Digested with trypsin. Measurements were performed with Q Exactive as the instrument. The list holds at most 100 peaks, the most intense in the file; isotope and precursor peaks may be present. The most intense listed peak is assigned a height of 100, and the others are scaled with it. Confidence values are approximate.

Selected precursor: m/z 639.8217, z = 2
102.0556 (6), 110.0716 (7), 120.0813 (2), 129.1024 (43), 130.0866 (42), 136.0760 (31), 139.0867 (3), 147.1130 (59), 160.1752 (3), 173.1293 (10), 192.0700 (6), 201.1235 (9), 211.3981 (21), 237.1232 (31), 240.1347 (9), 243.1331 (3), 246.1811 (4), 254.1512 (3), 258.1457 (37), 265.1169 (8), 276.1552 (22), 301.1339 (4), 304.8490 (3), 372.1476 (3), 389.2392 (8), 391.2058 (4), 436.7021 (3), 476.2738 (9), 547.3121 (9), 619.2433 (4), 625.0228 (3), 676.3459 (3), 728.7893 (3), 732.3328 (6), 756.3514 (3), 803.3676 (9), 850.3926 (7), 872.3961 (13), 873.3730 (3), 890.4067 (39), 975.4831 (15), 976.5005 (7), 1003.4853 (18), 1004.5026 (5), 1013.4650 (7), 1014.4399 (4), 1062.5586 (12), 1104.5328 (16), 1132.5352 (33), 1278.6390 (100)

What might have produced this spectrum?
1. TDRDMIASLEK (0.99)

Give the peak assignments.
147.1130: y1 +K
276.1552: y2 +E
389.2392: y3 +L
476.2738: y4 +S
547.3121: y5 +A
1062.5586: y9
619.2433: b5
732.3328: b6 +I
803.3676: b7 +A
890.4067: b8 +S
1003.4853: b9 +L
1132.5352: b10 +E
129.1024: y1-H2O
130.0866: y1-NH3
258.1457: y2-H2O
872.3961: b8-H2O
873.3730: b8-NH3
436.7021: b8-H2O²⁺
1104.5328: a10
1278.6390: precursor
173.1293: internal SL-CO
201.1235: internal SL
243.1331: internal LE
102.0556: Imm-E

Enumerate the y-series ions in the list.
y1, y2, y3, y4, y5 and y9.